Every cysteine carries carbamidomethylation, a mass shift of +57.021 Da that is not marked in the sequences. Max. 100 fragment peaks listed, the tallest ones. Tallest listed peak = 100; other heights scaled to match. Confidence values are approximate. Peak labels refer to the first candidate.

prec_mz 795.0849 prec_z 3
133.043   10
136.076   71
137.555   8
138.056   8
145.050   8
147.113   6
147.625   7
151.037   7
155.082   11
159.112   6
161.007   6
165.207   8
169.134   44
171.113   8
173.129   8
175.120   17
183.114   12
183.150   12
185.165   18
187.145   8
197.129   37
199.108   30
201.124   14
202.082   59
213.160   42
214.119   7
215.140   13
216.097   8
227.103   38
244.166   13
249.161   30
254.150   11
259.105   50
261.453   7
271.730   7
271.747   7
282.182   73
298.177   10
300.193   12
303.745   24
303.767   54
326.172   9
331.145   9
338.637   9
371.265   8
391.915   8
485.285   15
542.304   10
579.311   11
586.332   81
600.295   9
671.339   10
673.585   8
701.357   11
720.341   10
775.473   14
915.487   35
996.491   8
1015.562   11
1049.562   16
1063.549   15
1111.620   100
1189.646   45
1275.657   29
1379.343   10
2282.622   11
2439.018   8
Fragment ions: 175.120 -> y1, 485.285 -> y4, 586.332 -> y5, 701.357 -> y6, 915.487 -> y8, 1111.620 -> y10, 202.082 -> b2, 259.105 -> b3, 298.177 -> internal PVT
Peptide call: NSGMPSGSTAVAVLPVTLDTPVNR (prob. 90%)
Calculated mass: 2382.2213 Da; Mass error: +4.8 ppm; Matched intensity: 28%; Bond coverage: 8 of 23; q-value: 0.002; Source protein: Dihydropteridine reductase (QDPR, A0A9L0RIL5); Species: Equus caballus; Neutral mass: 2382.233 Da

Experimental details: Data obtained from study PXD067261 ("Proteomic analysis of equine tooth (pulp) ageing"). The sample comes from Equus caballus. Digestion was done with trypsin. Run on Q Exactive HF.